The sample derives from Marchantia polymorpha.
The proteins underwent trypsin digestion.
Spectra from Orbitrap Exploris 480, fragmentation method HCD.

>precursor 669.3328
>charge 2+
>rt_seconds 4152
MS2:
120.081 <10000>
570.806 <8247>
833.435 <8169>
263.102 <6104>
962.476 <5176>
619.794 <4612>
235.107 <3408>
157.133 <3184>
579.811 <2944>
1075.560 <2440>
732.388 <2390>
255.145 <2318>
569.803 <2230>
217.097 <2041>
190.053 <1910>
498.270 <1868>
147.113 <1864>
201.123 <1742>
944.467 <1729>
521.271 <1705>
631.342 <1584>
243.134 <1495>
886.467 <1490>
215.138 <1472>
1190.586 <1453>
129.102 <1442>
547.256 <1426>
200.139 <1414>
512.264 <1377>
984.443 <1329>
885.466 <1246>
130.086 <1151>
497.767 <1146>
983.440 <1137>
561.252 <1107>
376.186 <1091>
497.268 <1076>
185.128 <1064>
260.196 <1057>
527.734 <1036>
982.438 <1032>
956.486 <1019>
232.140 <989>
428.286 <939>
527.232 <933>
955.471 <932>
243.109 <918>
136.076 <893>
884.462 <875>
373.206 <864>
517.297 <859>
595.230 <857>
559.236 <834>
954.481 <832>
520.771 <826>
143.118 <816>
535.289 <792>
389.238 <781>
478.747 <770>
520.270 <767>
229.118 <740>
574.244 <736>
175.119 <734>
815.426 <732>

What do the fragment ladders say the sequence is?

Precursor: m/z 669.3328; charge: 2+; neutral mass: 1336.651 Da.

y series (read from the C-terminus; start 19.018, water plus a proton):
y1 147.113: +128.095 = K
y2 260.196: +113.083 = L/I
y3 389.238: +129.042 = E
y4 517.297: +128.059 = Q
y5 631.342: +114.045 = N
y6 732.388: +101.046 = T
y7 833.435: +101.047 = T
y8 962.476: +129.041 = E
y9 1075.560: +113.084 = L/I
y10 1190.586: +115.026 = D
From the final y ion to the whole peptide (MH+): 147.07 = F

Reading from the N-terminal end, the b series starts at a proton (1.007):
b2 263.102: +262.095 = a gap consistent with C(+45.99) + L/I, or D + F, or M + M
b3 376.186: +113.084 = L/I

This spectrum was matched to FDLETTNQELK, which has a computed mass of 1336.651 Da. The masses do not tell L from I, so that choice is not read from the ladders.

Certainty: secure, 99%
Identified fragments: F immonium (120.08); y1-H2O (129.10); y1-NH3 (130.09); y1 (147.11); internal-DL-CO (201.12); internal-LE-CO (215.14); internal-DL (229.12); a2 (235.11); internal-NQ (243.11); internal-LE (243.13); y2 (260.20); b2 (263.10); b3 (376.19); y3 (389.24); y4 (517.30); y5 (631.34); y6 (732.39); y7-H2O (815.43); y7 (833.44); y8-H2O (944.47); y8 (962.48); y9 (1075.56); y10 (1190.59)